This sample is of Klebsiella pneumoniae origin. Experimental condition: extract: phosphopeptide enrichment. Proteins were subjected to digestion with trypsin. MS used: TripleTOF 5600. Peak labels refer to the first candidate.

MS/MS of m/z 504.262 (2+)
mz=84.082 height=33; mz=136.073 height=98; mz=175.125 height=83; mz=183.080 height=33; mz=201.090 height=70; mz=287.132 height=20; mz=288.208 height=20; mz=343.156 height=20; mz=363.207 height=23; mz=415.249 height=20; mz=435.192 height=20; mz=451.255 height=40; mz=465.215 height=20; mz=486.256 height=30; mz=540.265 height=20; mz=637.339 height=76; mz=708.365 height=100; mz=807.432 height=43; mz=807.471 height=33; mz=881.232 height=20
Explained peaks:
m/z 136.073: immonium Y
m/z 183.080: b2-H2O
m/z 201.090: b2
m/z 288.208: y2
m/z 637.339: y5
m/z 708.365: y6
m/z 807.432: y7
Rank 1: AEVAGEYLR
Match probability: 99%
PTMs: none
Calculated mass: 1006.5084 Da
Cleavages seen: 4 of 8
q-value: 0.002
Precursor neutral mass: 1006.509 Da
Residues whose order the peaks leave open: A1-E2, G5-Y7, L8-R9